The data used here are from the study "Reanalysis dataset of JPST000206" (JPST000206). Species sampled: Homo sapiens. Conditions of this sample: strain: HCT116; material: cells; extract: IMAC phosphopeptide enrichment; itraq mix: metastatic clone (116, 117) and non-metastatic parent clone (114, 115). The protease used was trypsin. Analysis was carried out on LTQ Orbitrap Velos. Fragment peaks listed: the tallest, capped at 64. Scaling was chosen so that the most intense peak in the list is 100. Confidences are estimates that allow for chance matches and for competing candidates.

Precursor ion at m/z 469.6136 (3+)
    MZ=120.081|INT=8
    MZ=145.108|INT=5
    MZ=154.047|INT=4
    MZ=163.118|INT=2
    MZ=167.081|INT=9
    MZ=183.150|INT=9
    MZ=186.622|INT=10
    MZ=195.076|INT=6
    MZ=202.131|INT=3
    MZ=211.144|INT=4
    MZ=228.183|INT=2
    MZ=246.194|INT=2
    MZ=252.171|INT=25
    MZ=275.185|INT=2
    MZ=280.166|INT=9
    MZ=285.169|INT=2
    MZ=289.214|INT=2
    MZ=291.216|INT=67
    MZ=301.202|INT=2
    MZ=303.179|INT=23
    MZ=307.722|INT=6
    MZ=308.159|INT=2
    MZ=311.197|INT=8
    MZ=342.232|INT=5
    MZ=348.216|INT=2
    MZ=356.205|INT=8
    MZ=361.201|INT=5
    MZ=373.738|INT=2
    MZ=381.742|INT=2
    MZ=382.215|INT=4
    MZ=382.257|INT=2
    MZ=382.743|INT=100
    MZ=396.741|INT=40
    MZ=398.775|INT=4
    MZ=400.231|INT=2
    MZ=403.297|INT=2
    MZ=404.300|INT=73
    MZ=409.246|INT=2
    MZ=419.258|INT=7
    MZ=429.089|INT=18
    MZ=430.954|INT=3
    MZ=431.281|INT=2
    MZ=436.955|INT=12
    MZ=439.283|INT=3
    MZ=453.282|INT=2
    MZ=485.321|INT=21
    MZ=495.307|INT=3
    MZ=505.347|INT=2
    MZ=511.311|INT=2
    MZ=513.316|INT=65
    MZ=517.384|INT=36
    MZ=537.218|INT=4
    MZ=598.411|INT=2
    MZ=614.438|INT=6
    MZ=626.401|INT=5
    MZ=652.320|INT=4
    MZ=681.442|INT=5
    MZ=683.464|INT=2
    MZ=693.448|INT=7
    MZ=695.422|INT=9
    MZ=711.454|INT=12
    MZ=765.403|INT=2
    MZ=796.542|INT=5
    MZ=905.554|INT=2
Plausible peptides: {"[+144.1021]-GTPLIS[+79.9663]PLIK[+144.1021]": 0.99}
Calculated monoisotopic mass: 1405.8189 Da; Mass error: +0.0 ppm; Matched intensity: 53%; Bond coverage: 9 of 9; Source protein: Fatty acid synthase (FASN, P49327); Precursor neutral mass: 1405.819 Da
Assignments: 291.216 y1, 404.300 y2, 517.384 y3, 614.438 y4, 307.722 y4 2+, 202.131 b1, 303.179 b2, 400.231 b3, 513.316 b4, 626.401 b5, 683.464 y5-H3PO4, 342.232 y5-H3PO4 2+, 796.542 y6-H3PO4, 398.775 y6-H3PO4 2+, 285.169 b2-H2O, 495.307 b4-H2O, 695.422 b6-H3PO4, 905.554 b8-H3PO4, 275.185 a2, 485.321 a4, 598.411 a5, 436.955 precursor-H3PO4 3+, 183.150 int. PL-CO, 211.144 int. PL, 145.108 intact tag